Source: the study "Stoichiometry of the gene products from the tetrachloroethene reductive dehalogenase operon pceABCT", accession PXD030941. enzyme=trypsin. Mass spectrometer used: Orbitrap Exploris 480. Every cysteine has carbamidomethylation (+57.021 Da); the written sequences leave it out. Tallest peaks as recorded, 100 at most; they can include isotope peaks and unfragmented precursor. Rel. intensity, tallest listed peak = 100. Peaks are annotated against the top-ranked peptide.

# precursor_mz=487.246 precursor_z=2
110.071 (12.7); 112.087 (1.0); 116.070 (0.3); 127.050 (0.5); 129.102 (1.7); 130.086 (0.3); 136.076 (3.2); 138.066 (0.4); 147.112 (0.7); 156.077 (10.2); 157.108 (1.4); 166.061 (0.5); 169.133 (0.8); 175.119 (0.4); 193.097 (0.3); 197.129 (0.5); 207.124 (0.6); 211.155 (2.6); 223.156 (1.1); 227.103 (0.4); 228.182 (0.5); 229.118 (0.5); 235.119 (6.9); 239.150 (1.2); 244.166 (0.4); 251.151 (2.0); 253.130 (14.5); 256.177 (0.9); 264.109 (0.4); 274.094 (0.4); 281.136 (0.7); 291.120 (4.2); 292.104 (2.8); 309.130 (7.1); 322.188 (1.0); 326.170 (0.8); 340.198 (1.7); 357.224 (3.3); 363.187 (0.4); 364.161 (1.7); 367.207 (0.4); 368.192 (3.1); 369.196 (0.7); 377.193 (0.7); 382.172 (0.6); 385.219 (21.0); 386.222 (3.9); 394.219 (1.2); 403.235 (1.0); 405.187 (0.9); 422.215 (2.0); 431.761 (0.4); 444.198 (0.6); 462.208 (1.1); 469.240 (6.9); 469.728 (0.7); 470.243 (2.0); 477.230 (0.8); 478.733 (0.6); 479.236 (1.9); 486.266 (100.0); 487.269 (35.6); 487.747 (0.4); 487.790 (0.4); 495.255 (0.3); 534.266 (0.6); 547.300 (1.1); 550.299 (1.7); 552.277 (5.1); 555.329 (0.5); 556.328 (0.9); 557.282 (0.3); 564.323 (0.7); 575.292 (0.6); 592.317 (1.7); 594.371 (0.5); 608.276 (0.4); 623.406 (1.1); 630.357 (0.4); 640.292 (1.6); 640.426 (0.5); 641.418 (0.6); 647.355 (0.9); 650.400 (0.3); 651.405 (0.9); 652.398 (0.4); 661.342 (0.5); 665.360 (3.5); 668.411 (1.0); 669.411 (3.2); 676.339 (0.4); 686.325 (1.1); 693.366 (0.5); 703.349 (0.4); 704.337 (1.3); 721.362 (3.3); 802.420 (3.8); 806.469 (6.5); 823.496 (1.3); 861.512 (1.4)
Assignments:
* 156.077 = y1
* 253.130 = y2
* 382.172 = y3
* 495.255 = y4
* 552.277 = y5
* 665.360 = y6
* 802.420 = y7
* 309.130 = b3
* 422.215 = b4
* 479.236 = b5
* 592.317 = b6
* 721.362 = b7
* 138.066 = y1-H2O
* 235.119 = y2-H2O
* 364.161 = y3-H2O
* 534.266 = y5-H2O
* 647.355 = y6-H2O
* 291.120 = b3-H2O
* 292.104 = b3-NH3
* 405.187 = b4-NH3
* 462.208 = b5-NH3
* 575.292 = b6-NH3
* 703.349 = b7-H2O
* 704.337 = b7-NH3
* 281.136 = a3
* 394.219 = a4
* 564.323 = a6
* 693.366 = a7
* 478.733 = parent-NH3++
* 223.156 = int. HL-CO
* 227.103 = int. EP
* 251.151 = int. HL
* 110.071 = imm(H)
Best hit: GNHLGLEPH
Reliability: 99%
PTMs: none | Calculated mass: 972.4777 Da | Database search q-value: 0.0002 | Observed mass: 972.477 Da | Peptide ends: one end was not made by the enzyme